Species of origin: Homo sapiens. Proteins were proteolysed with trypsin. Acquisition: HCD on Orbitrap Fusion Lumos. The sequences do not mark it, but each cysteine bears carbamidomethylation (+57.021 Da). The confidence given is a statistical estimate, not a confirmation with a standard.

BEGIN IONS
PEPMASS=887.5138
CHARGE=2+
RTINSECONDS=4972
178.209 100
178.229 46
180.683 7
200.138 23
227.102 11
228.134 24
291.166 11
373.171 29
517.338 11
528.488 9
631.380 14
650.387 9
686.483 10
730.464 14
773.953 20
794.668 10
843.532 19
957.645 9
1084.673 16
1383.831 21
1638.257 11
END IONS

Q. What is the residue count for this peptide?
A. Its length is 15 residues.

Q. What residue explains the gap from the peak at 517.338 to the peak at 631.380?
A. The gap is 114.042, which matches asparagine (N), residue mass 114.043.

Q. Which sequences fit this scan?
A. NLYGK[GG]QIIVNLLGSK
How sure: 0.99

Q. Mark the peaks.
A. [(200.138, "a(2)"), (228.134, "b(2)"), (291.166, "y(3)"), (517.338, "y(5)"), (631.380, "y(6)"), (773.953, "y(13)²⁺"), (843.532, "y(8)"), (1084.673, "y(10)"), (1383.831, "y(12)")]

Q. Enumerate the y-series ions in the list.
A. y3, y5, y6, y8, y10, y12 and y13.

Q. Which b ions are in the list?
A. b2.